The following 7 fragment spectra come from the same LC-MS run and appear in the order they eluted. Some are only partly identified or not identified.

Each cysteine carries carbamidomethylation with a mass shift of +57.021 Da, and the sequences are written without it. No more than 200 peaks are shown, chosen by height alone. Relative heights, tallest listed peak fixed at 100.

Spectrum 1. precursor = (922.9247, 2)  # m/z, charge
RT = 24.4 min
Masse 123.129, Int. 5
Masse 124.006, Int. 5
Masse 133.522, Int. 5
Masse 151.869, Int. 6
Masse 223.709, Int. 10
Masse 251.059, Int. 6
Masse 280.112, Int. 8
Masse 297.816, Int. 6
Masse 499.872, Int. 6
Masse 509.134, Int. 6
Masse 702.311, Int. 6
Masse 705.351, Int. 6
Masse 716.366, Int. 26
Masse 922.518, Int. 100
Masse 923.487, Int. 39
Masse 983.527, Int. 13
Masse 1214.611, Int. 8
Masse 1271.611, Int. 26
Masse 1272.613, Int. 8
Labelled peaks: 716.366 [y7], 983.527 [y10], 1214.611 [y13], 1271.611 [y14], 280.112 [a2], 1272.613 [y14 13C]
Candidates:
1. CFQHGSGSPAVPSSQAAR at M+1, weak, 60%
2. none of these, weak, 40%

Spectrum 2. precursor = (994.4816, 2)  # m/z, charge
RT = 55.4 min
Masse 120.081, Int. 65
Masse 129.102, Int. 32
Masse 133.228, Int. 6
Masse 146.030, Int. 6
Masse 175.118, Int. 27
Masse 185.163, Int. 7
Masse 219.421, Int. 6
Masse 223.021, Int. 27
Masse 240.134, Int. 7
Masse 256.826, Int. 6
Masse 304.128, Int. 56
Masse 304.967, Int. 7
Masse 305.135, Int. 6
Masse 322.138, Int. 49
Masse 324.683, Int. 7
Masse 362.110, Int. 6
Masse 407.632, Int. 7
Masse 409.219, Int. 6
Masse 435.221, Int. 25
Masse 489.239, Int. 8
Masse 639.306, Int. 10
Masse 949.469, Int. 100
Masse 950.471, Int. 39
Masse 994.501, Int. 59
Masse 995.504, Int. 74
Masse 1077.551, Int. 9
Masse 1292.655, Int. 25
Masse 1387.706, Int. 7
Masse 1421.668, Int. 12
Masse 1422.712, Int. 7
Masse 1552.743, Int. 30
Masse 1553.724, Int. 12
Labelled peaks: 175.118 [y1], 639.306 [y5], 949.469 [y8], 1292.655 [y11], 1552.743 [y13], 322.138 [b3], 435.221 [b4], 304.128 [b3-H2O], 120.081 [immonium F], 305.135 [b3-H2O 13C], 950.471 [y8 13C]
Candidates:
1. SSFIMESQKPNVFSETR at M+1, strong, 90%

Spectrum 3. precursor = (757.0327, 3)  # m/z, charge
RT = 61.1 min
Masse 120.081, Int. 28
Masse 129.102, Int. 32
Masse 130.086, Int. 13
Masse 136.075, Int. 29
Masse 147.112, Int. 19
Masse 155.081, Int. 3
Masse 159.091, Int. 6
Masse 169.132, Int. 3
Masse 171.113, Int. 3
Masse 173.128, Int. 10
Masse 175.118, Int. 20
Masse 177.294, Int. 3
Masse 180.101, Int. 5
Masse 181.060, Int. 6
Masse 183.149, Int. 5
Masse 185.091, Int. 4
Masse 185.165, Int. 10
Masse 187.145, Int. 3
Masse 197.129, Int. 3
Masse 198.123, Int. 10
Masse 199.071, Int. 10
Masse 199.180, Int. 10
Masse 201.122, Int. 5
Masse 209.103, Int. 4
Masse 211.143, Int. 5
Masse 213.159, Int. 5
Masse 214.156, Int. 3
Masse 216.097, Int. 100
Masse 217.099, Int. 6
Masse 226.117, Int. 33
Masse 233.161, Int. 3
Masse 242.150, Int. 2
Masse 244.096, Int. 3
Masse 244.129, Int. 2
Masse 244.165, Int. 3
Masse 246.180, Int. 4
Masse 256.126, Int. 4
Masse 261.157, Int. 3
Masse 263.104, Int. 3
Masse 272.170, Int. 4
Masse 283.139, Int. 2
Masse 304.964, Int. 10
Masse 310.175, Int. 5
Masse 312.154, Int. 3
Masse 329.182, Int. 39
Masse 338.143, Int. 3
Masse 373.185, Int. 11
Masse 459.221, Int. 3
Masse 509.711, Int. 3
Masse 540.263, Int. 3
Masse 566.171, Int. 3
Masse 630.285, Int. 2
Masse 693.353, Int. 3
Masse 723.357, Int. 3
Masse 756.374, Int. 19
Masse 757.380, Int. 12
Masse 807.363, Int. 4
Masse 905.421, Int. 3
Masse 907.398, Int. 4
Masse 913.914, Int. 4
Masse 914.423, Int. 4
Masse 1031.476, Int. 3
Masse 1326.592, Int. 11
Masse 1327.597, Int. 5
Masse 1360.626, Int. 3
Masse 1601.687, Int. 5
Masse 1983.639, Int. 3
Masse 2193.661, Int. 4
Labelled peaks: 147.112 [y1], 310.175 [y2], 540.263 [y4], 1326.592 [y11], 913.914 [y15²⁺], 216.097 [b2], 329.182 [b3], 129.102 [y1-H2O], 130.086 [y1-NH3], 199.071 [b2-NH3], 312.154 [b3-NH3], 183.149 [internal IP-CO], 198.123 [internal PQ-CO], 211.143 [internal IP], 214.156 [internal QI-CO], 226.117 [internal PQ], 242.150 [internal QI], 373.185 [internal PQF], 120.081 [immonium F], 136.075 [immonium Y], 217.099 [b2 13C], 914.423 [y15²⁺ 13C], 1327.597 [y11 13C]
Candidates:
1. SQIIPQFQGNTFTHETEYK at M+1, strong, 90%

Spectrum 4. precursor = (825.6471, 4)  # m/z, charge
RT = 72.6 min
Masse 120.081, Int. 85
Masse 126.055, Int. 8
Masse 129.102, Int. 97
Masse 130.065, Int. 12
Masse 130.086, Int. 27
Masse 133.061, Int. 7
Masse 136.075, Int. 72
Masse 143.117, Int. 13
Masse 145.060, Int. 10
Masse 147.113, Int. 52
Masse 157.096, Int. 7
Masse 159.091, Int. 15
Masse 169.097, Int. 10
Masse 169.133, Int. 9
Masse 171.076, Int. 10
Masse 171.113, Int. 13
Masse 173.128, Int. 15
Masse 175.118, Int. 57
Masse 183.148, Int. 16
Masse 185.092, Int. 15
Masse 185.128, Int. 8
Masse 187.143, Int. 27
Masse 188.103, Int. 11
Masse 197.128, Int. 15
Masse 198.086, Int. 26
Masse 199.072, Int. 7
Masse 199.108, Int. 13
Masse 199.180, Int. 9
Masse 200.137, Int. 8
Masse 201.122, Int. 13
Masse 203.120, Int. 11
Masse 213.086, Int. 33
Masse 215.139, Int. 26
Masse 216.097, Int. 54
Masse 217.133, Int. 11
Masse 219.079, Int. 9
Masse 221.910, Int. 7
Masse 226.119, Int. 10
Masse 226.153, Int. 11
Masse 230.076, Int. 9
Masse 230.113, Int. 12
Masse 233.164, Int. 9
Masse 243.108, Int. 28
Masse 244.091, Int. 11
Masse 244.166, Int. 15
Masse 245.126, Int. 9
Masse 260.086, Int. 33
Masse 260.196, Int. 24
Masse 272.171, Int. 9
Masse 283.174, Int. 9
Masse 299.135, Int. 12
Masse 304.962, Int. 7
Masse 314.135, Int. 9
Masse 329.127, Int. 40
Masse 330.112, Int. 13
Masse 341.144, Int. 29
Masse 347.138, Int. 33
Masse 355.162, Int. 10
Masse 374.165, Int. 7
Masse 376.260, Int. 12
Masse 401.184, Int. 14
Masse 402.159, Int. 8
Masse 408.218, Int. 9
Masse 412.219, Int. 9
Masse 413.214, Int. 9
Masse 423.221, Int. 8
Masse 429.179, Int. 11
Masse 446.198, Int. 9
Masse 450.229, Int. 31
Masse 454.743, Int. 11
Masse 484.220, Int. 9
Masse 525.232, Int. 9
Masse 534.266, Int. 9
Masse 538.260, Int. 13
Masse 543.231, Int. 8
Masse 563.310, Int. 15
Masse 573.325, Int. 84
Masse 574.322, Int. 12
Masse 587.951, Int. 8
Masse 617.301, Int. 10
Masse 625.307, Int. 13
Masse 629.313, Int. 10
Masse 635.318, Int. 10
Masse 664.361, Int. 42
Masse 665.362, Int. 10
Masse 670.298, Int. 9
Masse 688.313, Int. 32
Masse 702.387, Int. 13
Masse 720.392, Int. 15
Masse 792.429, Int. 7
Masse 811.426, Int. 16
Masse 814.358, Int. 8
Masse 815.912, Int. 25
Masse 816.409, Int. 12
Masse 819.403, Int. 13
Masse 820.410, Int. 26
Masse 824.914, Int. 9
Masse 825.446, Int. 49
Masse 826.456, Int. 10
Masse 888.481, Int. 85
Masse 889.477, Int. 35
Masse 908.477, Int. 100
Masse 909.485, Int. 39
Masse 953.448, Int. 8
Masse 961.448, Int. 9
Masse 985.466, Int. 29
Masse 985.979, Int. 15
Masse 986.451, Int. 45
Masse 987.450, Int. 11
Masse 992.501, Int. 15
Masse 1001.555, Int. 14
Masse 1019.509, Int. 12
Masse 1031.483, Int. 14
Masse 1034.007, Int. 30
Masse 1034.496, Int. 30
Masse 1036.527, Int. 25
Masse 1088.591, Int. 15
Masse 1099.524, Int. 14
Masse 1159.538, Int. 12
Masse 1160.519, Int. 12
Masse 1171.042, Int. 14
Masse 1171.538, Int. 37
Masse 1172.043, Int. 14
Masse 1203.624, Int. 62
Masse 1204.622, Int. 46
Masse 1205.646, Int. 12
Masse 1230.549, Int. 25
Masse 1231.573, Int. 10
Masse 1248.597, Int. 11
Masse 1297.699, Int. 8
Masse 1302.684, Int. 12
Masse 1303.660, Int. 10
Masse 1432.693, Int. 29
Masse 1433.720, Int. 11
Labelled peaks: 175.118 [y1], 450.229 [y4], 563.310 [y5], 664.361 [y6], 811.426 [y7], 908.477 [y8], 454.743 [y8²⁺], 1036.527 [y9], 1248.597 [y11], 1432.693 [y13], 985.466 [y18²⁺], 1034.007 [y19²⁺], 688.313 [b6], 986.451 [b9], 1099.524 [b10], 1230.549 [b11], 245.126 [y2-NH3], 1019.509 [y9-NH3], 1231.573 [y11-NH3], 226.119 [b2-H2O], 355.162 [b3-H2O], 670.298 [b6-H2O], 299.135 [internal PSN], 341.144 [internal PDQ], 412.219 [internal PSNL], 534.266 [internal PPPNQ], 538.260 [internal PPNQT], 120.081 [immonium F], 665.362 [y6 13C], 909.485 [y8 13C], 987.450 [b9 13C]
Candidates:
1. DKESLDPSNLMPPPNQTPSPDQPFTLSTSR at M+3, strong, 90%

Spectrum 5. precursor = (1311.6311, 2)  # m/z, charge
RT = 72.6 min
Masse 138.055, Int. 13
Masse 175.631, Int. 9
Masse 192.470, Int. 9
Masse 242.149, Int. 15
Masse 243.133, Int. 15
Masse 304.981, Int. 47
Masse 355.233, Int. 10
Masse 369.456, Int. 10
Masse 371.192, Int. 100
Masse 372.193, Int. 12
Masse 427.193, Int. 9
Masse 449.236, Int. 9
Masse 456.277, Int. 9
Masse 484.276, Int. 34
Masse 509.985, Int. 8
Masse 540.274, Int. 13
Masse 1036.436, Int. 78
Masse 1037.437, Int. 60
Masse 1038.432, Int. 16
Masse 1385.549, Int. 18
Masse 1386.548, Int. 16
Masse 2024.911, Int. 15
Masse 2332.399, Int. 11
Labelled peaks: 449.236 [y4], 1036.436 [y9], 243.133 [b2], 371.192 [b3], 484.276 [b4], 242.149 [internal QI], 355.233 [internal QIL], 427.193 [internal PNSQ], 540.274 [internal PNSQL], 372.193 [b3 13C], 1037.437 [y9 13C], 1038.432 [y9 13C2]
Candidates:
1. LEQILPNSQLVFSDPSQCDSNTK at M+2, strong, 85%
2. none of these, very weak, 15%

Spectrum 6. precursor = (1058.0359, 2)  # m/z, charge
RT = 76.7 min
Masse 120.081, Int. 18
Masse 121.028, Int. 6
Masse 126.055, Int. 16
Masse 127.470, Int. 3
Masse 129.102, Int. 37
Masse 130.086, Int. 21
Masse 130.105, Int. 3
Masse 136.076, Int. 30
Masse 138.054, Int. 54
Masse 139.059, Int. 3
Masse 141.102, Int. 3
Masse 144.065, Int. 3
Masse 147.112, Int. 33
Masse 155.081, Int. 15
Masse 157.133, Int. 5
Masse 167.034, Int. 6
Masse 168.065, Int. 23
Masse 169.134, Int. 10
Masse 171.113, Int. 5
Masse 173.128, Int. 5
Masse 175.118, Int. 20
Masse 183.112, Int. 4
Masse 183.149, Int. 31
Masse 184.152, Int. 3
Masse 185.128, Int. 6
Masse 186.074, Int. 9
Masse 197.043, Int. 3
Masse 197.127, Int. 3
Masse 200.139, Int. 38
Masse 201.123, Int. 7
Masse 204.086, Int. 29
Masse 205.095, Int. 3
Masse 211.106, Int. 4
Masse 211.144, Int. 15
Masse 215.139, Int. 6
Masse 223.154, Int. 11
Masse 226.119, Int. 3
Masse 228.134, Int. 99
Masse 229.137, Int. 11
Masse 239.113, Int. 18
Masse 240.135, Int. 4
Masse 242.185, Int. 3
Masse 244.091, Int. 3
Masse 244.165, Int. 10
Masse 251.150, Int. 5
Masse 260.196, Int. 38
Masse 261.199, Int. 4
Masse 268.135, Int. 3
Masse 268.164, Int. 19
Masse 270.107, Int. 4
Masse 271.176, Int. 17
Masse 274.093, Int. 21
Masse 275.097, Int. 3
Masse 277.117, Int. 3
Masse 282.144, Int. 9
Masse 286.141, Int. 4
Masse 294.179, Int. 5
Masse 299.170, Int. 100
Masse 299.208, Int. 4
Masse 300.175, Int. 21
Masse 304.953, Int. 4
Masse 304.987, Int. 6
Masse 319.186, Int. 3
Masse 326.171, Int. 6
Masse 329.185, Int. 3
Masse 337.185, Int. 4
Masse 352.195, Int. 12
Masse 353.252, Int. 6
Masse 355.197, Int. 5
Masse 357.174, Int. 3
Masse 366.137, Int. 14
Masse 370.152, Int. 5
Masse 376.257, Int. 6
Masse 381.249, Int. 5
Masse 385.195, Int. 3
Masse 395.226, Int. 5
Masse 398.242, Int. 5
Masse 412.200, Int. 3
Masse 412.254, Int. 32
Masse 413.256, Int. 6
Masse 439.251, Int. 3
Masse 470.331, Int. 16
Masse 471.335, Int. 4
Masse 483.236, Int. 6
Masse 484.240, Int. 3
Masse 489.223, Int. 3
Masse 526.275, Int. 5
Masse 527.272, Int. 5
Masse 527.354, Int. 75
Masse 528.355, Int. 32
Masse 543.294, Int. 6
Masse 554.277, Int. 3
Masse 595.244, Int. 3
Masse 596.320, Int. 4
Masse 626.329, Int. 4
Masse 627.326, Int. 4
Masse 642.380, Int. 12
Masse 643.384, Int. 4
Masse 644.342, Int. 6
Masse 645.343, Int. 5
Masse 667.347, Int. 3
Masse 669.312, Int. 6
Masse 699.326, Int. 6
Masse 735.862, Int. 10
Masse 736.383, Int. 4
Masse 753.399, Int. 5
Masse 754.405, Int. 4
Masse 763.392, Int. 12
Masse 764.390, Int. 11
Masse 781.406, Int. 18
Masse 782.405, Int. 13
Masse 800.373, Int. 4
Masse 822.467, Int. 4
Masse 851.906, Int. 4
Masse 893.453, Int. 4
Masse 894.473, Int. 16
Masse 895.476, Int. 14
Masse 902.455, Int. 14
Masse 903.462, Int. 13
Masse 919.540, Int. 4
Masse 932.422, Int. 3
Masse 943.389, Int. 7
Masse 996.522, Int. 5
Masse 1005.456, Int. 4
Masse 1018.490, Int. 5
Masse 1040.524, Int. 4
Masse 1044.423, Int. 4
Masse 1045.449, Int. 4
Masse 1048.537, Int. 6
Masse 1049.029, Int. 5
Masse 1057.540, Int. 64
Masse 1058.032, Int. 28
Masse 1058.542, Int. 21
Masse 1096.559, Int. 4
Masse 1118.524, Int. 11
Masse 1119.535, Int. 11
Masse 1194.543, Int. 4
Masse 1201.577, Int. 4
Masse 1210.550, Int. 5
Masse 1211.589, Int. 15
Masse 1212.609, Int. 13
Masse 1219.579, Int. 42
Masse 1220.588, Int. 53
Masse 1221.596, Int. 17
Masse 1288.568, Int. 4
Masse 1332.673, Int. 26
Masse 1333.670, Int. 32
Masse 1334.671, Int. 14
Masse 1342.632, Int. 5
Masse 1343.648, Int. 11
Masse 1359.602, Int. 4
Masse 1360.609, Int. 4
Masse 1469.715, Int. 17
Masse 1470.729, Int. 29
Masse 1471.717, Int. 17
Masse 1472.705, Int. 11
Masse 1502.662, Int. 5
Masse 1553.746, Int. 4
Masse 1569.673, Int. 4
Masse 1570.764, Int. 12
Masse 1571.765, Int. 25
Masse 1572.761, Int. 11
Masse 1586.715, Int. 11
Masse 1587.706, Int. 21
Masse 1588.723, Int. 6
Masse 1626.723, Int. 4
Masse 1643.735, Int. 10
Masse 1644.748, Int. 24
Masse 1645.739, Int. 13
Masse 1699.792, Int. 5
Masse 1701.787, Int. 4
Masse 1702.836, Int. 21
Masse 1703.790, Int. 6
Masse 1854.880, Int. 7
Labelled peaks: 147.112 [y1], 260.196 [y2], 470.331 [y4], 527.354 [y5], 642.380 [y6], 902.455 [y8], 1219.579 [y11], 1332.673 [y12], 1469.715 [y13], 1570.764 [y14], 228.134 [b2], 299.170 [b3], 412.254 [b4], 543.294 [b5], 644.342 [b6], 781.406 [b7], 1342.632 [b12], 1586.715 [b14], 1643.735 [b15], 129.102 [y1-H2O], 130.086 [y1-NH3], 242.185 [y2-H2O], 1201.577 [y11-H2O], 1553.746 [y14-NH3], 211.106 [b2-NH3], 282.144 [b3-NH3], 395.226 [b4-NH3], 626.329 [b6-H2O], 763.392 [b7-H2O], 1569.673 [b14-NH3], 1626.723 [b15-NH3], 200.139 [a2], 271.176 [a3], 753.399 [a7], 155.081 [internal GP], 157.133 [internal LA-CO], 183.149 [internal PI-CO], 185.128 [internal LA], 197.127 [internal IT-H2O], 211.144 [internal PI], 215.139 [internal IT], 223.154 [internal HI-CO], 239.113 [internal TH], 251.150 [internal HI], 268.164 [internal GPI], 270.107 [internal DGP], 352.195 [internal THI], 370.152 [internal MTH], 381.249 [internal GPII], 483.236 [internal LMTH], 130.105 [y1-H2O 13C], 184.152 [internal PI-CO 13C], 229.137 [b2 13C], 261.199 [y2 13C], 300.175 [b3 13C], 413.256 [b4 13C], 471.335 [y4 13C], 484.240 [internal LMTH 13C], 528.355 [y5 13C], 643.384 [y6 13C], 645.343 [b6 13C], 754.405 [a7 13C], 764.390 [b7-H2O 13C], 782.405 [b7 13C], 903.462 [y8 13C], 1220.588 [y11 13C], 1221.596 [y11 13C2], 1333.670 [y12 13C], 1334.671 [y12 13C2], 1470.729 [y13 13C], 1571.765 [y14 13C], 1572.761 [y14 13C2], 1587.706 [b14 13C], 1644.748 [b15 13C], 1645.739 [b15 13C2]
Candidates:
1. NLALMTHITTDMEDGPIIK at M+2, very strong, 99%

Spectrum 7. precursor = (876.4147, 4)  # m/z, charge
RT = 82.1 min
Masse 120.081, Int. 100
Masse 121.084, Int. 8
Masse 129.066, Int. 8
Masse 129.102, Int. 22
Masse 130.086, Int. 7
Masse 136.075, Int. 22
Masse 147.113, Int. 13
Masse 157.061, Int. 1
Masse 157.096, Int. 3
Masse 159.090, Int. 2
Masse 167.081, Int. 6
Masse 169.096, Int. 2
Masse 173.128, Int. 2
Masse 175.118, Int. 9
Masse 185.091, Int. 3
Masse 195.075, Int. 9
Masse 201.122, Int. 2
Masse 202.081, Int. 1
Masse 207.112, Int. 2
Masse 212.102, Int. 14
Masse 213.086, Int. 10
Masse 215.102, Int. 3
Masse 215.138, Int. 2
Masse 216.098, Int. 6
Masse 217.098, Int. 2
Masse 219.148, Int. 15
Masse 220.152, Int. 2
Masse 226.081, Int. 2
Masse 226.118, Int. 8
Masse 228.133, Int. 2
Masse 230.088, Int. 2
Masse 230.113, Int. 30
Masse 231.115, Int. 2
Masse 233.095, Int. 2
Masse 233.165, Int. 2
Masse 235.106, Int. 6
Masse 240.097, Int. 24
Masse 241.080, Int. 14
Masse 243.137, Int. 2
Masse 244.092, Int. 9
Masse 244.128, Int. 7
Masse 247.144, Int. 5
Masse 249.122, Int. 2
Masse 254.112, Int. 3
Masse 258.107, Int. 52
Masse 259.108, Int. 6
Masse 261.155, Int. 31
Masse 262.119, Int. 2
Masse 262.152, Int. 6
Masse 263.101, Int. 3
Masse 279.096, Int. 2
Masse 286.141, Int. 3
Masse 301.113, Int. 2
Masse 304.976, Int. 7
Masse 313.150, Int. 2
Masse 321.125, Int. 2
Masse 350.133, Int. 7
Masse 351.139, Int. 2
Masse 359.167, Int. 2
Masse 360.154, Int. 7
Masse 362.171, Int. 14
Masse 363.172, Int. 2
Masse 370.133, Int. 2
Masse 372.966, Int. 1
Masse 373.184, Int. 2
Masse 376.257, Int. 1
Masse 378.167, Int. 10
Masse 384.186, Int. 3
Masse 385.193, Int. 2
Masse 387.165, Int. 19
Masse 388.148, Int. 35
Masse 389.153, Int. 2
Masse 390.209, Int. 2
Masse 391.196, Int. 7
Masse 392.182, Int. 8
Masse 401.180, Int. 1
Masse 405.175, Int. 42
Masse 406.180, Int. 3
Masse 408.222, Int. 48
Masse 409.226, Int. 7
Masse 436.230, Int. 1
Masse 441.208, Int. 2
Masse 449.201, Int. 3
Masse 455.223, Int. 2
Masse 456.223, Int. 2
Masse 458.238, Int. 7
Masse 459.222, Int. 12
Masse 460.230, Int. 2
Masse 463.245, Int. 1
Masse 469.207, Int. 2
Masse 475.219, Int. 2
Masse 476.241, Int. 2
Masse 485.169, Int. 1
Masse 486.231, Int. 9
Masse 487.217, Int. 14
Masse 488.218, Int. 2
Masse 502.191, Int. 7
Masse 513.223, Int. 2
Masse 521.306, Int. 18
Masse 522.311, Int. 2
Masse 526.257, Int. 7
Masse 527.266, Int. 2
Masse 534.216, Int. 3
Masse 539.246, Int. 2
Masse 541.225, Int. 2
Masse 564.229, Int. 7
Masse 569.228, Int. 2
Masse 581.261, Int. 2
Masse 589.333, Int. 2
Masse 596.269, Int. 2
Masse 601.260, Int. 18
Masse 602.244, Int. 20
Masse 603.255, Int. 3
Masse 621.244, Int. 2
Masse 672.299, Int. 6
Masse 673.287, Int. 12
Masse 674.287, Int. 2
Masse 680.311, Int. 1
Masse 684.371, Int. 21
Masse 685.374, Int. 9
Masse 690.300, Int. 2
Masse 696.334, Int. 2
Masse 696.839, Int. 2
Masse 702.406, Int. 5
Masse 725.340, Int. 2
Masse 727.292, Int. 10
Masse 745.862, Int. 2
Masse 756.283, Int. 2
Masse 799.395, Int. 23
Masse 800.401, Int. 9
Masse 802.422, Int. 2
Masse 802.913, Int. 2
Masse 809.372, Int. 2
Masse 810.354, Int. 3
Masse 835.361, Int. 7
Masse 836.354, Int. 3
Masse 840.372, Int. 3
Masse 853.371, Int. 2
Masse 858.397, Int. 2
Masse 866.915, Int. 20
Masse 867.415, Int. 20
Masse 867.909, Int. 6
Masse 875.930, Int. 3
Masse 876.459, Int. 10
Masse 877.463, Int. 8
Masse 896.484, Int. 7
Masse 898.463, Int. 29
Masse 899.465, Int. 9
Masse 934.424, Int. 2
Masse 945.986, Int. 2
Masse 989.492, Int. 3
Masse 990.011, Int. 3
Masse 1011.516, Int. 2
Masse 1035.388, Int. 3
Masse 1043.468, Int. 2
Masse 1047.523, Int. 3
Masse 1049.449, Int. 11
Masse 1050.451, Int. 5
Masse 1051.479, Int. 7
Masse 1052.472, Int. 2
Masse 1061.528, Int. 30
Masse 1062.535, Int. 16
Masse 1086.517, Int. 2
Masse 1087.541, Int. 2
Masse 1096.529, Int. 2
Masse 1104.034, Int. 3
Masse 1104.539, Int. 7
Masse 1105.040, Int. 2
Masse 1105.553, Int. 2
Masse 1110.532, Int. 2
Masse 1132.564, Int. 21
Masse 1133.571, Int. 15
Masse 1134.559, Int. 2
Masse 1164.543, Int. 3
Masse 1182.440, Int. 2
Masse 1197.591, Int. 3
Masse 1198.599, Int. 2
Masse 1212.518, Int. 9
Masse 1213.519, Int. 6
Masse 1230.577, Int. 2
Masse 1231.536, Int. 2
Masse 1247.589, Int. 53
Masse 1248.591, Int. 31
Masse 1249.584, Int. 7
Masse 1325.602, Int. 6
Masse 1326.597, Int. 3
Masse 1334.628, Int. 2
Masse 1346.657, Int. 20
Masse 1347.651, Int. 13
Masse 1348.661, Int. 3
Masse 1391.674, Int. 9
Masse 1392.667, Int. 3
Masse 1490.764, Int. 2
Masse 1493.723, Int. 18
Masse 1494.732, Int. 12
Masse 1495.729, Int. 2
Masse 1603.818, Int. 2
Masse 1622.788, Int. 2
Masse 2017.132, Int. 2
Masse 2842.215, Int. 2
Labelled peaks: 175.118 [y1], 589.333 [y5], 702.406 [y6], 896.484 [y8], 1011.516 [y9], 1197.591 [y10], 1334.628 [y11], 1391.674 [y12], 696.334 [y12²⁺], 1490.764 [y13], 745.862 [y13²⁺], 1603.818 [y14], 802.422 [y14²⁺], 945.986 [y17²⁺], 989.492 [y18²⁺], 1104.034 [y20²⁺], 244.092 [b2], 301.113 [b3], 502.191 [b5], 1035.388 [b10], 1182.440 [b11], 243.137 [y4-NH3²⁺], 226.081 [b2-H2O], 485.169 [b5-NH3], 756.283 [b8-NH3], 216.098 [a2], 120.081 [immonium F], 159.090 [immonium W], 121.084 [immonium F 13C], 696.839 [y12²⁺ 13C], 1104.539 [y20²⁺ 13C], 1105.040 [y20²⁺ 13C2], 1198.599 [y10 13C], 1392.667 [y12 13C]
Candidates:
1. NEGNSPSSFDFLNDSSSLLVGHWDGHLSLVDR at M+1, strong, 85%
2. none of these, very weak, 15%

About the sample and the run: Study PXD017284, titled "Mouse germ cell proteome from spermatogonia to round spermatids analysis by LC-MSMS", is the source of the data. The sample was sourced from Mus musculus. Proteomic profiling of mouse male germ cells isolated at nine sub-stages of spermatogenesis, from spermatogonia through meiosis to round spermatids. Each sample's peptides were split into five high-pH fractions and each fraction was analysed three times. Experimental condition: material: male germ cells; fraction: fraction 3. Enzyme: trypsin. The instrument was Q Exactive HF, and the fragmentation method was HCD.